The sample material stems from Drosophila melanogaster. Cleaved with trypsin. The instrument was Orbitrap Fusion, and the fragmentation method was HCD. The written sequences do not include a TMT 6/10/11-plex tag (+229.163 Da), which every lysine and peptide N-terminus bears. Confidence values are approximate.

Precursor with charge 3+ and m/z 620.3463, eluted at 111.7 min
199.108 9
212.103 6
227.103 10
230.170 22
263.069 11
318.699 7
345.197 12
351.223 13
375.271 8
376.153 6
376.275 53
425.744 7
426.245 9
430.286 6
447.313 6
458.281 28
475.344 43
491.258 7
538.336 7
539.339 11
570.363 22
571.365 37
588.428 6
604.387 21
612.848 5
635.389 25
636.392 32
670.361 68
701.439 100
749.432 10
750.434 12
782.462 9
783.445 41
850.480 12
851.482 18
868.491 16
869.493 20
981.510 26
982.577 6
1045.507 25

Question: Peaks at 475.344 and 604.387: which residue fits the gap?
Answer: Gap: 129.043 | Match: glutamate (E) | Residue mass: 129.043

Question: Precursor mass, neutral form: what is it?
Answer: 1858.017 Da = 3 × (m/z − 1.00728).

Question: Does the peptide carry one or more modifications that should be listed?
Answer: Yes, the peptide carries oxidation on M6.

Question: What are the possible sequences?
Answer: DLPDLM[+15.9949]DIPEVK
Match confidence: near certain

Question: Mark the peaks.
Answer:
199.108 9 internal PE-CO
212.103 6 n/a
227.103 10 internal PE
230.170 22 tag ion
263.069 11 internal M[+15.9949]D
318.699 7 n/a
345.197 12 b1
351.223 13 y4++
375.271 8 n/a
376.153 6 internal DLM[+15.9949]
376.275 53 y1
425.744 7 n/a
426.245 9 n/a
430.286 6 a2
447.313 6 n/a
458.281 28 b2
475.344 43 y2
491.258 7 n/a
538.336 7 n/a
539.339 11 n/a
570.363 22 n/a
571.365 37 n/a
588.428 6 n/a
604.387 21 y3
612.848 5 n/a
635.389 25 n/a
636.392 32 n/a
670.361 68 b4
701.439 100 y4
749.432 10 n/a
750.434 12 n/a
782.462 9 n/a
783.445 41 b5
850.480 12 n/a
851.482 18 n/a
868.491 16 n/a
869.493 20 n/a
981.510 26 b7-CH4SO
982.577 6 n/a
1045.507 25 b7

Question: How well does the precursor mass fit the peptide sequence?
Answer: With a calculated m/z of 620.3461, the error comes to +0.4 ppm.

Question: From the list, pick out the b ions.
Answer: b1, b2, b4, b5 and b7.

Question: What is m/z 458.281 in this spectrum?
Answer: m/z 458.281 is due to b2, that is, the first 2 residues (DL), charge 1+.

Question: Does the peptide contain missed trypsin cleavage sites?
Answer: Missed cleavages: none.